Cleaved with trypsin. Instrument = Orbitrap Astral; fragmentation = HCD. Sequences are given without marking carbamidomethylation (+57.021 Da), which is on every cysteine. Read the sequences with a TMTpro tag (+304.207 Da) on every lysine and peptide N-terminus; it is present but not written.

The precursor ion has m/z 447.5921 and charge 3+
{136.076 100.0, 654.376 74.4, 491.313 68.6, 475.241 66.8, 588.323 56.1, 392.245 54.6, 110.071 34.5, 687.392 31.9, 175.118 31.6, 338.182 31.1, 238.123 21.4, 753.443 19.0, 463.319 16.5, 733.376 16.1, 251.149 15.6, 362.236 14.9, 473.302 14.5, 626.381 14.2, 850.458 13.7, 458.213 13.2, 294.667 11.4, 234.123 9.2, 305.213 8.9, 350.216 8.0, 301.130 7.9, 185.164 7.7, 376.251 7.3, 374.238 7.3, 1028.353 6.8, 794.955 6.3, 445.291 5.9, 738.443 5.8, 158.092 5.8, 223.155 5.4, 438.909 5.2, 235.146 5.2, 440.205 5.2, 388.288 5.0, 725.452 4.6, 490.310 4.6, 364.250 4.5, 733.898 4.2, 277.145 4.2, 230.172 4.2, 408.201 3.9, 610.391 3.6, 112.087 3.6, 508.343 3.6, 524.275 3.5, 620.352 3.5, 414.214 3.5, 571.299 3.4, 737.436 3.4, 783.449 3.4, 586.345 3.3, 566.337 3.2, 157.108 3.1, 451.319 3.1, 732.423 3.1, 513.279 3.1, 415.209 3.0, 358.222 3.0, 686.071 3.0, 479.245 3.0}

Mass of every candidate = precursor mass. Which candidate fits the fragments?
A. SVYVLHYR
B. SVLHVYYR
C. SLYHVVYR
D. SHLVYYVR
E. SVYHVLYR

A fits best. Looking at matched b and y ions, we get 12 for A, 5 for B, 3 for C, 2 for D and 7 for E.

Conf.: 0.99
Matched peaks:
110.07,imm. H
112.09,imm. R-NH3
136.08,imm. Y
157.11,y1-H2O
158.09,y1-NH3
175.12,y1
223.16,int LH-CO
238.12,y3++
251.15,int LH
294.67,y4++
301.13,int HY
305.21,whole tag
338.18,y2
350.22,int VLH
364.25,a1
392.25,b1
414.21,int LHY
458.21,y3-NH3
463.32,a2
473.30,b2-H2O
475.24,y3
491.31,b2
513.28,int YVLH
571.30,y4-NH3
588.32,y4
626.38,a3
654.38,b3
687.39,y5
725.45,a4
753.44,b4
850.46,y6